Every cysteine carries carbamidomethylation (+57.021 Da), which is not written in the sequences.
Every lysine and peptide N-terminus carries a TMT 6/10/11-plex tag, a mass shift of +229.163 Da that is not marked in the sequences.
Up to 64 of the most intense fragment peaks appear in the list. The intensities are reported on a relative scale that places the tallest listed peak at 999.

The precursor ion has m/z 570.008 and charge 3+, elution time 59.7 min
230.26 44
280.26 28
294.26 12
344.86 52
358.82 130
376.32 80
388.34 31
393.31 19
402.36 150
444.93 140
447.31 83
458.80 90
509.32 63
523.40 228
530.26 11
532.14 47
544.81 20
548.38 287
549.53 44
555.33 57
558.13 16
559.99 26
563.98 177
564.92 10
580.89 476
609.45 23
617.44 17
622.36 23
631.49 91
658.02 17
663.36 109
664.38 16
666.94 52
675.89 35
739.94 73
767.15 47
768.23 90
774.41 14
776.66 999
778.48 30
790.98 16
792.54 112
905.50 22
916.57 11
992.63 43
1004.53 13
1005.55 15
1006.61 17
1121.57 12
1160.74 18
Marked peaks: 376.32 [y1]; 447.31 [y2]; 548.38 [y3]; 663.36 [y4]; 792.54 [y5]; 905.50 [y6]; 992.63 [y7]; 1121.57 [y8]; 358.82 [b2²⁺]; 402.36 [b3²⁺]; 916.57 [b4]; 458.80 [b4²⁺]; 523.40 [b5²⁺]; 1160.74 [b6]; 580.89 [b6²⁺]; 631.49 [b7²⁺]; 666.94 [b8²⁺]; 622.36 [b7-H2O²⁺]; 563.98 [precursor-H2O³⁺]; 549.53 [y3 13C]; 664.38 [y4 13C]
Suggested sequence: KESIEDTAK
Confidence: 0.99
Other possibilities: nothing close
Mods: only the fixed ones
Formula: C66[13C]12H133N14[15N]3O24
Intensity explained: 53%
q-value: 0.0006
From protein: ornithine carbamoyltransferase (PAPYR_1385, A0ABQ8UXT3)
Species: Paratrimastix pyriformis
Precursor neutral mass: 1707.002 Da

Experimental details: Sample origin: Paratrimastix pyriformis. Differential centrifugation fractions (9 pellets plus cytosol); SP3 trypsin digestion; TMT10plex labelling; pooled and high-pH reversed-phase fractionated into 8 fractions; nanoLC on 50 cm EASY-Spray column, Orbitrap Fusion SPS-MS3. Conditions of this sample: material: cells; tmt channels: differential centrifugation subcellular fractions (LOPIT). Enzyme used for proteolysis: trypsin. The fragmentation method was CID, and the measurements were made on Orbitrap Fusion. Fragment m/z values are accurate only to about 0.5.